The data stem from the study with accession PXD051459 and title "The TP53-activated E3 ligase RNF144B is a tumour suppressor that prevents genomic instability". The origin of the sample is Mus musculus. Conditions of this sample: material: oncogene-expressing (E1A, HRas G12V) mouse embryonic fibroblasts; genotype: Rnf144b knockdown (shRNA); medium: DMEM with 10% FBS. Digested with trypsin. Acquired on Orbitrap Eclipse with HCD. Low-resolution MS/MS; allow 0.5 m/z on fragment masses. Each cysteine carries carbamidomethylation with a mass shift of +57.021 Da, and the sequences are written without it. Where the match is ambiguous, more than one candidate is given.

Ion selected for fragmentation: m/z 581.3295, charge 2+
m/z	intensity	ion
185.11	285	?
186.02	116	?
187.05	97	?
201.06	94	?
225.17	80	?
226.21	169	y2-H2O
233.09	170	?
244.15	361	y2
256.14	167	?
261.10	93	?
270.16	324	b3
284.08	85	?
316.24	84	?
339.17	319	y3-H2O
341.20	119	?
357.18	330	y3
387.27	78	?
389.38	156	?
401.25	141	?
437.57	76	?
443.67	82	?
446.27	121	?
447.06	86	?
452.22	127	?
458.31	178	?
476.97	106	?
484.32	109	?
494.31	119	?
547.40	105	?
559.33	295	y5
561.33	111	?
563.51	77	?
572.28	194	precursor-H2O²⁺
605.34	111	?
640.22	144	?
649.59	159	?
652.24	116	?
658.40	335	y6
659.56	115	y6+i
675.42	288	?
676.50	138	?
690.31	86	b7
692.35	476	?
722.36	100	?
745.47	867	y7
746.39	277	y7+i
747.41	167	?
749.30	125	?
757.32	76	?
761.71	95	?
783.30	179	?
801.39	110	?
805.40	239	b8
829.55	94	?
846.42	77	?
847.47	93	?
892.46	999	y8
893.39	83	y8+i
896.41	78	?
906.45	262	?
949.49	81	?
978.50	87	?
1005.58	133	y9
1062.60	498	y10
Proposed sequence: VGLFSVSDLPK
Probability: 99%
Modified residues: none; Chemical formula: C54H88N12O16; Monoisotopic mass: 1160.6441 Da; Explained intensity: 48%; Bonds covered: 9 of 10; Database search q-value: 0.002; From protein: Acidic leucine-rich nuclear phosphoprotein 32 family member B (Anp32b, Q9EST5); Residues: 52-62; Species: Mus musculus